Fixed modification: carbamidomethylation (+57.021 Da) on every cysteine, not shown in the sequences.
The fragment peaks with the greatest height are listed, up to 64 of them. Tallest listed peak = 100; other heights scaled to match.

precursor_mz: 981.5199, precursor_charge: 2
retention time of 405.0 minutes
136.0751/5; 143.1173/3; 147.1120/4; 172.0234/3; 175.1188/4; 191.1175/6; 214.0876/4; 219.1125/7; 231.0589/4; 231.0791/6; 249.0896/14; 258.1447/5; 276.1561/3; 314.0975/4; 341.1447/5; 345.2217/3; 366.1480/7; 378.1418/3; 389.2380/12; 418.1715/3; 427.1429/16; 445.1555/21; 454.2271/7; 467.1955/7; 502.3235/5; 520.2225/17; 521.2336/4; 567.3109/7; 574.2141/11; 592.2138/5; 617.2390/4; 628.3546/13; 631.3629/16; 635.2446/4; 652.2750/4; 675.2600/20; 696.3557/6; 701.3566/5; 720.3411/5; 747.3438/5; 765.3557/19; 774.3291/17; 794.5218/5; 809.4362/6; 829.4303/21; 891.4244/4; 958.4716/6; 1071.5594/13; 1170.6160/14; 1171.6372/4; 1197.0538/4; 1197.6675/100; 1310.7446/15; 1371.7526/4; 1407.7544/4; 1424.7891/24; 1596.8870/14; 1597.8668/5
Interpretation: AFM(ox)TANLPNELIELLEK
Probability correct: 0.99
PTMs: oxidation on M3 | Elemental formula: C88H144N20O28S | Monoisotopic mass: 1961.0180 Da | Explained intensity: 58% | Backbone bonds with an ion: 11 of 16 | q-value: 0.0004 | Source protein: Clathrin heavy chain (TRIADDRAFT_51044, B3SAN9) | Position in protein: 996-1012 | Precursor neutral mass: 1961.025 Da | Order not shown by the fragments: A1-F2, P8-I12
Assigned peaks: y1 = 147.11, a2 = 191.12, b2 = 219.11, int(M(ox)T-H2O) = 231.08, int(M(ox)T) = 249.09, y2-H2O = 258.14, y2 = 276.16, int(PNE) = 341.14, b3 = 366.15, y3 = 389.24, int(LPNE) = 454.23, b4 = 467.20, y4 = 502.32, b5-H2O = 520.22, int(PNELI) = 567.31, y5 = 631.36, b6-NH3 = 635.24, b6 = 652.28, int(PNELIE) = 696.36, b7-CH4SO = 701.36, b7-H2O = 747.34, b7 = 765.36, y10 = 1197.67, y11 = 1310.74, y12-NH3 = 1407.75, y12 = 1424.79, y14 = 1596.89

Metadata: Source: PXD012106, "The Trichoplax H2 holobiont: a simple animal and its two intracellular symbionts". Source species: Trichoplax sp. H2. Enzyme used for proteolysis: trypsin. Spectra were acquired by HCD fragmentation; the instrument was Q Exactive.